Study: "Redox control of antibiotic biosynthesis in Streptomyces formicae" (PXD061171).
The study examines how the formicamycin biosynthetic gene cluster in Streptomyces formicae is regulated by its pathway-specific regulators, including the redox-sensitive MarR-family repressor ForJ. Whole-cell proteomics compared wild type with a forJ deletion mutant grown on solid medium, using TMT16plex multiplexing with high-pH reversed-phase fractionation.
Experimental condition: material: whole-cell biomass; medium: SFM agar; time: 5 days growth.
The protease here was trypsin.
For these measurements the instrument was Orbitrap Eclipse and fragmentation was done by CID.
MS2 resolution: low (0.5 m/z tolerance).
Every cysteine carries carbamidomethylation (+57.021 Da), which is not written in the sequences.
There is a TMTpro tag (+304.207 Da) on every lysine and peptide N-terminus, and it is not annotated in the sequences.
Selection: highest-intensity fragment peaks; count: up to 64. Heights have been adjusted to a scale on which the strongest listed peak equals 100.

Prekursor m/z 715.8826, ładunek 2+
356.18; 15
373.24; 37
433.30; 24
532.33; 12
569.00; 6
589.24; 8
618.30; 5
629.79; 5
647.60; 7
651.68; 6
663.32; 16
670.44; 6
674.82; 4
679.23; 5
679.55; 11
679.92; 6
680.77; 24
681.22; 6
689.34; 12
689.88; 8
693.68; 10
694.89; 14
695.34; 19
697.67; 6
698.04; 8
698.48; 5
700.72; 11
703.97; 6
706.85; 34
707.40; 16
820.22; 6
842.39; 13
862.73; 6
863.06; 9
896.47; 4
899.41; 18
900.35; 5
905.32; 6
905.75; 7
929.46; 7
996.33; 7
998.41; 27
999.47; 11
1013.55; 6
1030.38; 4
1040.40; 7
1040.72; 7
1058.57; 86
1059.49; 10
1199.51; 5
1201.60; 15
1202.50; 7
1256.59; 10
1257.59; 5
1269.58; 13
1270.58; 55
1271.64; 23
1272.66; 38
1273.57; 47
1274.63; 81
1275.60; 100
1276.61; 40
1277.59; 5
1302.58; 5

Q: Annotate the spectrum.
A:
356.18 → y3-NH3
373.24 → y3
433.30 → b1
532.33 → b2
589.24 → y5
695.34 → b3
706.85 → p-H2O++
842.39 → b4
899.41 → y7
900.35 → y7 isotope
929.46 → b5
998.41 → y8
999.47 → y8 isotope
1058.57 → b6
1059.49 → b6 isotope
1256.59 → b8
1257.59 → b8 isotope

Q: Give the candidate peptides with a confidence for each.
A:
#1 QVYFSEPTR 0.99

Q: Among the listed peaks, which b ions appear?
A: b1, b2, b3, b4, b5, b6 and b8.

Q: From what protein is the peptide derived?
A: Cyclohexadienyl dehydratase (KY5_0958c, A0A291Q3A5), residues 126 to 134.

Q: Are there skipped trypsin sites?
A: Zero.